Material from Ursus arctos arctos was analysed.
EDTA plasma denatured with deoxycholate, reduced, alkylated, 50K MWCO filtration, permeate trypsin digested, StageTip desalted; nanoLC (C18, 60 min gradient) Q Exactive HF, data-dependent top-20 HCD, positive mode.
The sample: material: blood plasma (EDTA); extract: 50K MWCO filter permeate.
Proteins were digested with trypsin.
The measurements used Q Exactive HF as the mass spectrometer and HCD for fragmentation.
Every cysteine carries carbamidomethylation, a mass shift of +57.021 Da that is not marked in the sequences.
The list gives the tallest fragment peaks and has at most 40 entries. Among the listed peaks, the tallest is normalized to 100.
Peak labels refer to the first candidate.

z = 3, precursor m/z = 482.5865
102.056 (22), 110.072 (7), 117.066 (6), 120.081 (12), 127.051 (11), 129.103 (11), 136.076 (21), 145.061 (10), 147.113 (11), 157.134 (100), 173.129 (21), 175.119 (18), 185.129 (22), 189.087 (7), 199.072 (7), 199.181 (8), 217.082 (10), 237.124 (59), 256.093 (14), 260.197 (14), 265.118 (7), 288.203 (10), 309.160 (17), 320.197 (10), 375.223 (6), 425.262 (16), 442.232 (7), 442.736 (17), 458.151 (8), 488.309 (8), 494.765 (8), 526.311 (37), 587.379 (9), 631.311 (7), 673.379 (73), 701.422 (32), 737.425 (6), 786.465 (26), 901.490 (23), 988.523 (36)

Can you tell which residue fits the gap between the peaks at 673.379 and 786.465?
The match is leucine or isoleucine (L/I): gap 113.086, residue mass 113.084.

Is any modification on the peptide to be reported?
No, nothing to report.

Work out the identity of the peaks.
imm E 102.056, imm H 110.072, internal GS-CO 117.066, imm F 120.081, internal GS-H2O 127.051, internal GS 145.061, a2 157.134, y1 175.119, b2 185.129, internal SE-CO 189.087, internal SE-H2O 199.072, internal SE 217.082, y2 288.203, y3 425.262, y7-NH3^2 442.736, y8^2 494.765, y4 526.311, y11^2 631.311, y5 673.379, y6 786.465, y7 901.490, y8 988.523

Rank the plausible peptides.
#1 ALGSESDIFTHLR [0.99]

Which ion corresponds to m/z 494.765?
The peak at m/z 494.765 is the ion y8^2, which here means the last 8 residues (SDIFTHLR), charge 2+.